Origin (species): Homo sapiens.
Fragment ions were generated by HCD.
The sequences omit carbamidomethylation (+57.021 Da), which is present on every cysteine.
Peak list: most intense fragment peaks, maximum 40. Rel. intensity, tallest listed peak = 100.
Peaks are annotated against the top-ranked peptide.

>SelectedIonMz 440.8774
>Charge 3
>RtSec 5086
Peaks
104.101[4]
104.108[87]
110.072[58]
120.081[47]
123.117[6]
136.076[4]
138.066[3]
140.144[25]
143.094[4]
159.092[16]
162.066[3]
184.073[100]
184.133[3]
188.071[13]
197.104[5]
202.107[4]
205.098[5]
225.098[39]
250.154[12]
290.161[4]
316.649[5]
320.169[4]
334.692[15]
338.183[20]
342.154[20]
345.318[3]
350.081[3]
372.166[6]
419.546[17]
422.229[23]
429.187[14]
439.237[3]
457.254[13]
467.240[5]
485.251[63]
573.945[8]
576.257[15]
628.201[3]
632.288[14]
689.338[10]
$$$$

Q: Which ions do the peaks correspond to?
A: 205.098 [y1 +W], 342.154 [y2 +H], 429.187 [y3 +S], 576.257 [y4 +F], 689.338 [y5 +L], 225.098 [b2 +HS], 338.183 [b3 +L], 485.251 [b4 +F], 632.288 [b5 +M(ox)], 316.649 [b5 2+], 320.169 [b3-H2O], 467.240 [b4-H2O], 197.104 [a2], 457.254 [a4], 419.546 [p-CH4SO 3+], 372.166 [int(FSH)], 110.072 [imm. H], 120.081 [imm. F], 159.092 [imm. W]

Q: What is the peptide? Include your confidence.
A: HSLFM(ox)LFSHW
ID confidence: firm, 99%

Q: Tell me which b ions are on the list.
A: b2, b3, b4 and b5.

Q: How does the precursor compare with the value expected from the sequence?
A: The calculated m/z is 440.8780, so the error is -1.3 ppm.